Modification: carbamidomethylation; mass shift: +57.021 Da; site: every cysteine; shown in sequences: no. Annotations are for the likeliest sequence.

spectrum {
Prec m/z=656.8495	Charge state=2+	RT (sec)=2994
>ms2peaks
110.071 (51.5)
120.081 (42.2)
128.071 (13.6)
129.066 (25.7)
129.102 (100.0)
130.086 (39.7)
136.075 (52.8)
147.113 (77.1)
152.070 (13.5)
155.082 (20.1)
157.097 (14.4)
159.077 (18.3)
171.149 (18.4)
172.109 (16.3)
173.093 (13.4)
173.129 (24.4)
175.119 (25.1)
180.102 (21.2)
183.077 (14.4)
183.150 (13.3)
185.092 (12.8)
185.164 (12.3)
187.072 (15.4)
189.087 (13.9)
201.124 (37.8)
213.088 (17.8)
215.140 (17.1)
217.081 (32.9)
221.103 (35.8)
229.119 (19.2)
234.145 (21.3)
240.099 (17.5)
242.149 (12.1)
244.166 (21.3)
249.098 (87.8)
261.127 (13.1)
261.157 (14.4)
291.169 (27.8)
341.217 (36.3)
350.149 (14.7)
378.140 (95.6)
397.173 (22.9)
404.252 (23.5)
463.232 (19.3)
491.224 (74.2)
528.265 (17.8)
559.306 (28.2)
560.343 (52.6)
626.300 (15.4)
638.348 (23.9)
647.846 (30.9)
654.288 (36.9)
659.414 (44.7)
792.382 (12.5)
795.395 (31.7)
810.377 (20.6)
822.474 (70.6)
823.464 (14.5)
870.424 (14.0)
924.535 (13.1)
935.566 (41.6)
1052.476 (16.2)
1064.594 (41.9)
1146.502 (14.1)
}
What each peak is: 129.10 -> y1-H2O; 378.14 -> b3; 249.10 -> b2; 147.11 -> y1; 491.22 -> b4; 822.47 -> y8; 136.08 -> Y immonium; 560.34 -> y6; 110.07 -> H immonium; 659.41 -> y7; 1064.59 -> y10; 935.57 -> y9; 130.09 -> y1-NH3; 654.29 -> b5; 221.10 -> a2; 647.85 -> precursor-H2O 2+; 291.17 -> y3; 404.25 -> y4; 397.17 -> b7-NH3 2+; 234.15 -> y2; 810.38 -> b7; 463.23 -> a4; 350.15 -> a3; 157.10 -> internal VG; 792.38 -> b7-H2O
Sequence: (pyro)-QHELYVGVLGSK
Reliability: 0.99
Could also be: none
Intensity explained: 59% | Cleavages seen: 10 of 11 | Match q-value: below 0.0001 | Residues the ladder does not order: Q1-H2

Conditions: Organisms in this study: Homo sapiens and Mus musculus. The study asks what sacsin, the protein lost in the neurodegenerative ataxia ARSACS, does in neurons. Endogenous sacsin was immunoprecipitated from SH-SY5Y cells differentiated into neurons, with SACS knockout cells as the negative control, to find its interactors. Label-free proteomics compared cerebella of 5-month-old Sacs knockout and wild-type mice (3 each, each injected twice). Experimental condition: strain: C57BL/6; material: cerebellum; genotype: wild type; extract: whole tissue lysate (8 M urea); method: Orbitrap Exploris 480. The digestion used trypsin. Fragment ions were generated by HCD.